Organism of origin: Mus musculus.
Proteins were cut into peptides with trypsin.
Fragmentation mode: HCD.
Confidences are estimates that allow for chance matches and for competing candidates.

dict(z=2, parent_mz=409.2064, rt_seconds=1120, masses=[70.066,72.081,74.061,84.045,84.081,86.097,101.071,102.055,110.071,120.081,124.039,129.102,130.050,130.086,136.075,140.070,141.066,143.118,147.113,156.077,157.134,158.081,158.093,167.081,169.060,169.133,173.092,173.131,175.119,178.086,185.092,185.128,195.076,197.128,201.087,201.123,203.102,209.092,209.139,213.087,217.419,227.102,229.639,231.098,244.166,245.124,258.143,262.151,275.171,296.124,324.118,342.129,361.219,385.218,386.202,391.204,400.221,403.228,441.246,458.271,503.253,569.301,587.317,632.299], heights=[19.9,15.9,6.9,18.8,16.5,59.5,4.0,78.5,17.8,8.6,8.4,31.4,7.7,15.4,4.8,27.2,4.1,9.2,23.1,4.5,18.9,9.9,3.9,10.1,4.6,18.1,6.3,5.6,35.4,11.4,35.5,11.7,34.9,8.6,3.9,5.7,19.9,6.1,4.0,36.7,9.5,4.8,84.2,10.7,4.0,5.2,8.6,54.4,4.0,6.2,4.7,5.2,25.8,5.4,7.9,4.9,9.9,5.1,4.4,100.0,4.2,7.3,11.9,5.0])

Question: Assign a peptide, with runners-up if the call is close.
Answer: ETEPVSR (prob. 99%)

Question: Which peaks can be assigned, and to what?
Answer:
* 70.066 = immonium P
* 72.081 = immonium V
* 74.061 = immonium T
* 84.045 = immonium E-18
* 102.055 = a1
* 158.093 = y1-17
* 169.133 = internal PV-28
* 175.119 = y1
* 197.128 = internal PV
* 203.102 = a2
* 209.092 = internal EP-18
* 213.087 = b2-18
* 227.102 = internal EP
* 229.639 = y4(2+)
* 231.098 = b2
* 245.124 = y2-17
* 262.151 = y2
* 342.129 = b3-18
* 361.219 = y3
* 441.246 = y4-17
* 458.271 = y4
* 569.301 = y5-18
* 587.317 = y5

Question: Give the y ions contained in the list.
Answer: y1, y2, y3, y4 and y5.